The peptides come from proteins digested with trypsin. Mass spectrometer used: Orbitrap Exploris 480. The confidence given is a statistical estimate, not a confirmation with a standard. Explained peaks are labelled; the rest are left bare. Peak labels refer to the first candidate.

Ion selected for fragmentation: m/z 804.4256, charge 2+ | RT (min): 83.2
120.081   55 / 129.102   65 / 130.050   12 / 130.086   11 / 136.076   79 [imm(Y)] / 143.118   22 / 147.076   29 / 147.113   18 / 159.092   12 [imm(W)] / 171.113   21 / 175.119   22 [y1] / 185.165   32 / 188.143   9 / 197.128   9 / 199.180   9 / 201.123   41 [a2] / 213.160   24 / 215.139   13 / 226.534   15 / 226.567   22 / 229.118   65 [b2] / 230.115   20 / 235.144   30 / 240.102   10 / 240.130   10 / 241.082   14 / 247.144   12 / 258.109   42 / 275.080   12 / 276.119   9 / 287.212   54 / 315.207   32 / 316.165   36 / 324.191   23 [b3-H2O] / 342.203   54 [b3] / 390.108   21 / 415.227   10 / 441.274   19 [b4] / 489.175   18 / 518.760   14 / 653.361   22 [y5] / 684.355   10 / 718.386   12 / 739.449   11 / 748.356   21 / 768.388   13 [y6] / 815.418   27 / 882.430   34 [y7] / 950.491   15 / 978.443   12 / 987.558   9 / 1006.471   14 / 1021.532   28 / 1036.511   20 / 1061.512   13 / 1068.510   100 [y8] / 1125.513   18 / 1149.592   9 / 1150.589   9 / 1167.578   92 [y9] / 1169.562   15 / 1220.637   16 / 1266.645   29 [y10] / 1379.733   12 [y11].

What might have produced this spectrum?
EVLVVWNDTYITR
Match probability: 99%
Not ruled out: none found

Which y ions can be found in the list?
y1, y5, y6, y7, y8, y9, y10 and y11.

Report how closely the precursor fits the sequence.
The theoretical m/z is 804.4250, which gives an error of +0.7 ppm.

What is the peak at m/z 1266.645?
The ion observed at m/z 1266.645 is y10. It represents the last 10 residues (VVWNDTYITR), charge 1+.